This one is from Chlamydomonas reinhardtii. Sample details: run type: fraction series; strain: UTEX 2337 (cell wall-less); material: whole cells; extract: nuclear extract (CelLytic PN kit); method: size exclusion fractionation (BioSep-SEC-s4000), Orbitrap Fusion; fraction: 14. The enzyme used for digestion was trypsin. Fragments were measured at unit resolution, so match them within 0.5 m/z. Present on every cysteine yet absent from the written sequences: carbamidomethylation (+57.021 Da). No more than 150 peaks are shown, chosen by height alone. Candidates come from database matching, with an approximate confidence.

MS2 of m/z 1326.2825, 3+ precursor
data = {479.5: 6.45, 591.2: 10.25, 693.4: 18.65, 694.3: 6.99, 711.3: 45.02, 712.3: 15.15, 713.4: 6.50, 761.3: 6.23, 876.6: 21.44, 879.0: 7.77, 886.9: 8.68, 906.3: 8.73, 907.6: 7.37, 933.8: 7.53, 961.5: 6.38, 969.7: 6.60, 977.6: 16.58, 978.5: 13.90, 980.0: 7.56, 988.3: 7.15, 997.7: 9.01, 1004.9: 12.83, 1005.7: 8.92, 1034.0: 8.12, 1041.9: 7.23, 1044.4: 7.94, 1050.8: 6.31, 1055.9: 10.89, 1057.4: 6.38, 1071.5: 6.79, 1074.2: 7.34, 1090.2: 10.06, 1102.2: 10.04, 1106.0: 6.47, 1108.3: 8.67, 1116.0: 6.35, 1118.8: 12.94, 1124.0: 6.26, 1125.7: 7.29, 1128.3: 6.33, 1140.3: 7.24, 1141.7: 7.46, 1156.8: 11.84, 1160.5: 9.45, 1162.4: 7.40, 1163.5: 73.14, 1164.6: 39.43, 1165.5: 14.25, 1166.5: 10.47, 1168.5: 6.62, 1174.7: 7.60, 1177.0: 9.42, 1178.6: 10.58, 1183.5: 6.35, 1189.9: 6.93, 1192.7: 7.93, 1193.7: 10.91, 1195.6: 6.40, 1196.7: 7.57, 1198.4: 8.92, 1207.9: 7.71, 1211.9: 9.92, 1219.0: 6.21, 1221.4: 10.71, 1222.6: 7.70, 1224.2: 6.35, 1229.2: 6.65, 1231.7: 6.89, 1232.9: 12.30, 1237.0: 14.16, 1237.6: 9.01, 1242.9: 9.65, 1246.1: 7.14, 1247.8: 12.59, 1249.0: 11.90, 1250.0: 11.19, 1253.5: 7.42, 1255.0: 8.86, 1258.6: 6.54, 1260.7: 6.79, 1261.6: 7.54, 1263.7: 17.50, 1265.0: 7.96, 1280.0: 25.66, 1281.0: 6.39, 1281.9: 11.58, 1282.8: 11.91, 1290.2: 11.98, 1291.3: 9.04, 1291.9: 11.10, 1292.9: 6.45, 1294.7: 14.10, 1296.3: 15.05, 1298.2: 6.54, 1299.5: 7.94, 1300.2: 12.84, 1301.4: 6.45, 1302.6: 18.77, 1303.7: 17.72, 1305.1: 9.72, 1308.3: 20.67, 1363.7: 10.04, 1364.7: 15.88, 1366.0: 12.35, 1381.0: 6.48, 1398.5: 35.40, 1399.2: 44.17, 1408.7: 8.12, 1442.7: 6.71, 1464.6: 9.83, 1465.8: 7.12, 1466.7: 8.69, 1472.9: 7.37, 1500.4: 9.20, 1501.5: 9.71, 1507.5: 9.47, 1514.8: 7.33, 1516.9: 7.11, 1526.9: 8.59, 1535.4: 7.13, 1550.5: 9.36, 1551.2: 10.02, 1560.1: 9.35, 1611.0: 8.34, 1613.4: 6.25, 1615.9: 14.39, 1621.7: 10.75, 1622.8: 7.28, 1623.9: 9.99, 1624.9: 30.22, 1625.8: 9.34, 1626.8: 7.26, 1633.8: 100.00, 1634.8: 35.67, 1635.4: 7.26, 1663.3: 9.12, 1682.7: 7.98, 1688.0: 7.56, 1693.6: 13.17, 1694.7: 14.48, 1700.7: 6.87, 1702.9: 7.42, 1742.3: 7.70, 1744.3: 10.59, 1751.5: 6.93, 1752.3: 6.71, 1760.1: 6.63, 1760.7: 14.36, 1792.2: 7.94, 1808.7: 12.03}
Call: unidentified
Measured neutral mass: 3975.826 Da